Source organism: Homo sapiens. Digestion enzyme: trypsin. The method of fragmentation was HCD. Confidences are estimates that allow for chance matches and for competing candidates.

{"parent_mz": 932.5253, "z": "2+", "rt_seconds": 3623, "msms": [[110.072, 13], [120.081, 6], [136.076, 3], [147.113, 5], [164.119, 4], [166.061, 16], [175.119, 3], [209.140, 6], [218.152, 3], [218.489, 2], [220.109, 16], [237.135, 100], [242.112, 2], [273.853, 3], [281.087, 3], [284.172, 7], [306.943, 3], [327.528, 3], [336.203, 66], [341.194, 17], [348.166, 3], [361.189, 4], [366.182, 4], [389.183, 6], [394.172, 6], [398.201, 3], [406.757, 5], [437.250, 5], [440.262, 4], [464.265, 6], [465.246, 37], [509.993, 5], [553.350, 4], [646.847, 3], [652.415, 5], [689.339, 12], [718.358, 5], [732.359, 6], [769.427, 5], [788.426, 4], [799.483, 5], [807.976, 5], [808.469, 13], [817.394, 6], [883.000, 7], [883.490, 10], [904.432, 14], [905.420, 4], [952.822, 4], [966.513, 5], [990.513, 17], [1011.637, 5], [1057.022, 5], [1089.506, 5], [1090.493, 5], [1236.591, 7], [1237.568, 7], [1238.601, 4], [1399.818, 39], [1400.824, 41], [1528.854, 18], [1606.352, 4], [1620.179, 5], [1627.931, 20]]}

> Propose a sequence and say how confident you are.
* VHVQ[+0.9840]PYQIVFVLVGHK, probability 99%

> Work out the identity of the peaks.
110.072  H immonium
120.081  F immonium
136.076  Y immonium
147.113  y1
209.140  a2
237.135  b2
284.172  y2
336.203  b3
341.194  y3
389.183  internal PYQ
437.250  a4
440.262  y4
465.246  b4
553.350  y5
652.415  y6
799.483  y7
883.000  y15^2+
966.513  b8
1011.637  y9
1399.818  y12
1400.824  y12 13C
1528.854  y13
1627.931  y14

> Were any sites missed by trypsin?
Missed sites: 0.

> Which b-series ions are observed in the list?
b2, b3, b4 and b8.